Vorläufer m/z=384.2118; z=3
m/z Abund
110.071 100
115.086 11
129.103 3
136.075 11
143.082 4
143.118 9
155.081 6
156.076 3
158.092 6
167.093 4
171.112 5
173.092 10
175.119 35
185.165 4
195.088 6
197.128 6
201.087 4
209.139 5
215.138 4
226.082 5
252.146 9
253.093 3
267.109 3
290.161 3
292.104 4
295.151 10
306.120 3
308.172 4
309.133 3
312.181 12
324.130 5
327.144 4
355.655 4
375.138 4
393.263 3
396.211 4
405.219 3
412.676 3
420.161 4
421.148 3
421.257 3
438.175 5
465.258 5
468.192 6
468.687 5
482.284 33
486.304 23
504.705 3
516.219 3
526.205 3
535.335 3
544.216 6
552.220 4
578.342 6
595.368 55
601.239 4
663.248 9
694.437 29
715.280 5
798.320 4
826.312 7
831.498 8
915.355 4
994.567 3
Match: ELVADHPTLR
Posterior probability: 0.90
Mods: none
Monoisotopic mass: 1149.6142 Da
Precursor error: -0.6 ppm
Organism: Mycobacterium tuberculosis
Observed mass: 1149.614 Da
Order not shown by the fragments: E1-V3, A4-D5, P7-L9
What each peak is: imm H = 110.071; y1 = 175.119; y4 = 486.304; y5^2 = 312.181; y1-NH3 = 158.092; ADH internal = 324.130; a2 = 215.138; y7-H2O^2 = 396.211; y7^2 = 405.219
Apparently also in the isolation window: VAAENGHENYHVLGLHR/5 at m/z 384.00, with b2 = 171.112; y4 = 482.284; y5 = 595.368; y6 = 694.437; y7 = 831.498

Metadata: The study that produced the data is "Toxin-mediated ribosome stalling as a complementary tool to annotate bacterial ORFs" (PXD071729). The specimen is from Mycobacterium tuberculosis H37Rv. Digested with trypsin. Instrument: Orbitrap Eclipse.